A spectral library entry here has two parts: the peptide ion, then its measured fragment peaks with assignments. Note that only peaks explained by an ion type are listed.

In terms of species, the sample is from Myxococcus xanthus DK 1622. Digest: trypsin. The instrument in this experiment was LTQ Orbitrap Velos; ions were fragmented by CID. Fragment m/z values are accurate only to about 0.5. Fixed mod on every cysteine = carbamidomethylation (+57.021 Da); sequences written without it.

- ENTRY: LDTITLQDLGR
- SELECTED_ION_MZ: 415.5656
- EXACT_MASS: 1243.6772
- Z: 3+
• 175.25, 983 <y1>
• 201.24, 1053 <a2>
• 229.11, 1193 <b2>
• 294.64, 2155 <y5²⁺>
• 330.16, 3459 <b3>
• 345.24, 2354 <y3>
• 351.31, 1316 <y6²⁺>
• 401.74, 1711 <y7²⁺>
• 460.29, 9999 <y4>
• 461.24, 1094 <y4 13C>
• 508.73, 2531 <y9²⁺>
• 544.37, 2697 <b5>
• 588.36, 3521 <y5>
• 639.42, 1362 <b6-H2O>
• 657.46, 1311 <b6>
ID confidence: 99%